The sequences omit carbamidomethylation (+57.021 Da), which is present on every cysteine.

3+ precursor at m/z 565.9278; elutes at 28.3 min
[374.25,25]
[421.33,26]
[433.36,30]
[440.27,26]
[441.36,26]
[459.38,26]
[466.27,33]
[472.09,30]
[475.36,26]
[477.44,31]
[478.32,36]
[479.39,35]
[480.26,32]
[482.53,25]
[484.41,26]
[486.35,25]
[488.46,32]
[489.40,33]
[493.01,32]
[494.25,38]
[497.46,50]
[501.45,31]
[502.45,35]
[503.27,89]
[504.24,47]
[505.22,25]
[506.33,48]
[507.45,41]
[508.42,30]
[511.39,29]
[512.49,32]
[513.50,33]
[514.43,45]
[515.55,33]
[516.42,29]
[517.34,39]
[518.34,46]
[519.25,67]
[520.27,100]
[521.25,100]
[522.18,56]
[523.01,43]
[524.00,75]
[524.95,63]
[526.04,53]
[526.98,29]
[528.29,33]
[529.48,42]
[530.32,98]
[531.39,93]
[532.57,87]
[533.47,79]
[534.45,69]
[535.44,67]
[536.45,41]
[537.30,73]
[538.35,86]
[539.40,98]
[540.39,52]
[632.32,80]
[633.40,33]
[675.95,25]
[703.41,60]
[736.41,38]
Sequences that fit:
#1 GHNGQLEEQAEEQAR	very high
PTMs: none; Calculated monoisotopic mass: 1694.7608 Da; Cleavages seen: 7 of 14; Order not shown by the fragments: G1-Q5, L6-E7, Q13-R15
Peak assignments:
374.25 → y3
433.36 → b8^2
494.25 → b5
497.46 → b9^2
503.27 → y4
632.32 → y5
633.40 → y5 iso1
703.41 → y6
736.41 → b7

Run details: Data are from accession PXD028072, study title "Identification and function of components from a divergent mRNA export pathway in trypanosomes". Organism(s): Trypanosoma cruzi Dm28c. Conditions of this sample: strain: Dm28c; treatment: pull-down bait TcSub2. Enzyme: trypsin. Instrument of acquisition: LTQ Orbitrap XL ETD. Fragments were measured at unit resolution, so match them within 0.5 m/z.